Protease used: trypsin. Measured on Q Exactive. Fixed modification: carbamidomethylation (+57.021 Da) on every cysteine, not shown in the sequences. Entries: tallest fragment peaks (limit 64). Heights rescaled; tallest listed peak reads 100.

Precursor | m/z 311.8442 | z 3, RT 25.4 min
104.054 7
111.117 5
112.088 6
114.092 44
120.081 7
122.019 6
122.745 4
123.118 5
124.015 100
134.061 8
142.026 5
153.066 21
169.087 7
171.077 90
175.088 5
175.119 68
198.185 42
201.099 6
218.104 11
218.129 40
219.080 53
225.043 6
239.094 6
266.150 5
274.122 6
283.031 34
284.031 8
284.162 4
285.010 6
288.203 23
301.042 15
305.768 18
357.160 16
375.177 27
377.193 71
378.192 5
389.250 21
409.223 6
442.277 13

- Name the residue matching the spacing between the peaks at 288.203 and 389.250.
  That is a gap of 101.047, so it matches threonine (T) (residue mass 101.048).

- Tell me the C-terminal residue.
  R, arginine.

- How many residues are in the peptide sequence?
  8 residues.

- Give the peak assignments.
  y1 (175.119), y2 (288.203), y3 (389.250), b2 (274.122), y4-H2O (442.277), b3-H2O (357.160), imm(R-NH3) (112.088)

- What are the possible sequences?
  LCTVATLR, almost certain

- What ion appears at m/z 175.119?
  m/z 175.119: y1, the last residue (R), charge 1+.